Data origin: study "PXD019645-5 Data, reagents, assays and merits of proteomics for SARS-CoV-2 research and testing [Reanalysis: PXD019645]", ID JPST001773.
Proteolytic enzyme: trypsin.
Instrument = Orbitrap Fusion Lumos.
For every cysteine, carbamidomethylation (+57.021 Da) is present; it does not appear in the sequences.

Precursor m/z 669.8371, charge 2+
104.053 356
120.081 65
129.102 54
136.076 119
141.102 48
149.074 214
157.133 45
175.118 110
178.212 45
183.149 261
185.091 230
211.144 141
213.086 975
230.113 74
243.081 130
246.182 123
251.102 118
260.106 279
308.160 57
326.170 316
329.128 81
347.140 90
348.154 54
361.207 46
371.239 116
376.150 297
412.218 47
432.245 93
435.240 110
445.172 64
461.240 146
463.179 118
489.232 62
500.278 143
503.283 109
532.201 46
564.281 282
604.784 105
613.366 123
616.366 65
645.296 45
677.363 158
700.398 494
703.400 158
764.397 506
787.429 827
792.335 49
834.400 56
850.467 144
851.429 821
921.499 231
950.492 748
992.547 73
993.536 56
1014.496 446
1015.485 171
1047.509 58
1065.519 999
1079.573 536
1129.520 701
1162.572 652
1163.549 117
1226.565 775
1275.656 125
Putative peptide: MQSAAFSIAADVK, probability 99%
Mods: none
Elemental formula: C58H95N15O19S
Explained intensity: 18%
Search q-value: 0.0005
Observed mass: 1337.660 Da
Peak assignments:
* 104.053 = immonium M
* 120.081 = immonium F
* 129.102 = y1-H2O
* 243.081 = b2-NH3
* 246.182 = y2
* 260.106 = b2
* 329.128 = b3-H2O
* 347.140 = b3
* 361.207 = y3
* 432.245 = y4
* 503.283 = y5
* 616.366 = y6
* 703.400 = y7
* 850.467 = y8
* 921.499 = y9
* 992.547 = y10
* 1079.573 = y11